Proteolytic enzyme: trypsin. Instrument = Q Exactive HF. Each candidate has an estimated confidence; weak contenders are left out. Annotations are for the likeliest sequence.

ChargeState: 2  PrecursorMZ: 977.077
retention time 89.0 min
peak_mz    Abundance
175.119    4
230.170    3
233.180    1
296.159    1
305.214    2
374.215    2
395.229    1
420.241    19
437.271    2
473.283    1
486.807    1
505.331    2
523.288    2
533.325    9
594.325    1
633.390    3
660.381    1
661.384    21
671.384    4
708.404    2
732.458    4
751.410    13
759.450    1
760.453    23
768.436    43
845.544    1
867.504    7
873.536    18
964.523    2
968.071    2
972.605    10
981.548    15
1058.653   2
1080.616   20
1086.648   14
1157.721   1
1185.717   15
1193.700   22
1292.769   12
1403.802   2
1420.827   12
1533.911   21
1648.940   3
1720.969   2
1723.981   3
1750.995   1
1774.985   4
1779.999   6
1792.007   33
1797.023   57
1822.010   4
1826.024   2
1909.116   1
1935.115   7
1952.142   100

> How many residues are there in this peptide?
Its length is 15 residues.

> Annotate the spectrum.
y1 175.119, int PPT 296.159, cleaved tag 305.214, y3 374.215, int VPPT 395.229, b1 420.241, y4 473.283, a2 505.331, int PPTVQ 523.288, b2 533.325, int PPTVQA 594.325, a3 633.390, b3 661.384, y6 671.384, a4 732.458, y7-17 751.410, b4 760.453, y7 768.436, a5 845.544, y8 867.504, b5 873.536, y9-17 964.523, p-18(2+) 968.071, b6 972.605, y9 981.548, a7 1058.653, y10 1080.616, b7 1086.648, a8 1157.721, b8 1185.717, y11 1193.700, y12 1292.769, y13-17 1403.802, y13 1420.827, y14 1533.911

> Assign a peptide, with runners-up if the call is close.
(tmtpro)-DIQVIVNVPPTVQAR (prob. 0.99)

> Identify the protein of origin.
Neural cell adhesion molecule 1 (Ncam1, P13596), residues 203 to 217.

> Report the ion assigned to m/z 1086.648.
m/z 1086.648 represents b7, namely the first 7 residues (DIQVIVN), charge 1+.

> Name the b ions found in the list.
b1, b2, b3, b4, b5, b6, b7 and b8.

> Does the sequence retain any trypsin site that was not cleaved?
Count: 0.